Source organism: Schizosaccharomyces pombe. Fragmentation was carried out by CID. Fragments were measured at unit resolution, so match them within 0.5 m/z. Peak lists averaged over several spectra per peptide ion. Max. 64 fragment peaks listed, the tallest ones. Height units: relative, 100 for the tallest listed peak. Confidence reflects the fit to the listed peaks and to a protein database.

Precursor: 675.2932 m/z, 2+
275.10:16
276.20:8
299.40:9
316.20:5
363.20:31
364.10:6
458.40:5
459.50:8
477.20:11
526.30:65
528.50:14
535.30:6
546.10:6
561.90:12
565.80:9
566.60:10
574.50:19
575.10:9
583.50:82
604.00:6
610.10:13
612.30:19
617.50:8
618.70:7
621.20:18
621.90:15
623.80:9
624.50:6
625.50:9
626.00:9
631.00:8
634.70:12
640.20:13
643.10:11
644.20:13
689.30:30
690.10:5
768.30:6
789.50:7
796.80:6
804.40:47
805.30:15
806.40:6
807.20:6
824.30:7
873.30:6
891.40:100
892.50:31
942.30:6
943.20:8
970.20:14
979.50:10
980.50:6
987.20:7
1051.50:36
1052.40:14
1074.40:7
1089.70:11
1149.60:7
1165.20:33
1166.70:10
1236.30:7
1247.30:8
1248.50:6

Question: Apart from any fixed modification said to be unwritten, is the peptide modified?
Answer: Yes. The peptide carries the following: carbamidomethylation on C4.

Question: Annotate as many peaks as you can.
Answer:
276.20,y2 +TR
363.20,y3 +S
526.30,y4 +Y
689.30,y5 +Y
804.40,y6 +D
891.40,y7 +S
1051.50,y8 +C[Carbamidomethyl]
583.50,y9^2+ +N
546.10,b5
824.30,b7 +DY
1074.40,b9 +YS
873.30,y7-H2O
644.20,b6-NH3
364.10,y3 isotope
805.30,y6 isotope
892.50,y7 isotope
1052.40,y8 isotope

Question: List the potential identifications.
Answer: LANC[Carbamidomethyl]SDYYSTR
Reliability: 0.99

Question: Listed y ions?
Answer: y2, y3, y4, y5, y6, y7, y8 and y9.

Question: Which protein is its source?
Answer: Uncharacterized oxidoreductase P32A8.02 (SPAP32A8.02, Q9C1X5), residues 85 to 95.